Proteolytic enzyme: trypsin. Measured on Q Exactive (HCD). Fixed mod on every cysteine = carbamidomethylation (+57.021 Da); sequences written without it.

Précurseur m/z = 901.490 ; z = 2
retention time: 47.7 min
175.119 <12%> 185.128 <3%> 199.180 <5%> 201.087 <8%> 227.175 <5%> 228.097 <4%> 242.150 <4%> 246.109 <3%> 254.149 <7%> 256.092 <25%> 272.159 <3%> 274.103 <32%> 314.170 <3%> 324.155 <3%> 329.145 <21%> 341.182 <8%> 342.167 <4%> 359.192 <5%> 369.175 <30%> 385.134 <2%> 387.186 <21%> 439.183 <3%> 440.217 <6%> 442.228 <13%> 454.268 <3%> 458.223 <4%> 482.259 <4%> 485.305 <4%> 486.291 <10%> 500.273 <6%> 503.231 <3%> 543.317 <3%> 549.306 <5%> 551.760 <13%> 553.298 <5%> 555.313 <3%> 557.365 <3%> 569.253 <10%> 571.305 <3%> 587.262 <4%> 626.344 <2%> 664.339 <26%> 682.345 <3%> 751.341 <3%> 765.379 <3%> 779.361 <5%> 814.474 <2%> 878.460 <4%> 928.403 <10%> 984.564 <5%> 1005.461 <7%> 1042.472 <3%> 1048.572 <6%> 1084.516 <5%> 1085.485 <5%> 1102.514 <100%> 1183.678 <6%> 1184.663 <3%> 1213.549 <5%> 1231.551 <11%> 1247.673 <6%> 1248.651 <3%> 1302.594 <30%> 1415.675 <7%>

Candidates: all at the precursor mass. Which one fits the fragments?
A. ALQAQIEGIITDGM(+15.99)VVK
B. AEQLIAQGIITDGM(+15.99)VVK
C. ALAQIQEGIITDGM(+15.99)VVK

Result: B, AEQLIAQGIITDGM(+15.99)VVK. The b and y ions that match come to 6 for A, 11 for B and 6 for C.

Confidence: confident, 99%
What each peak is: 664.339: y6, 329.145: b3, 442.228: b4, 201.087: b2, 1048.572: y10, 1247.673: y12, 984.564: y10-64, 549.306: y5, 878.460: y8, 485.305: y5-64, 765.379: y7, 555.313: b5, 626.344: b6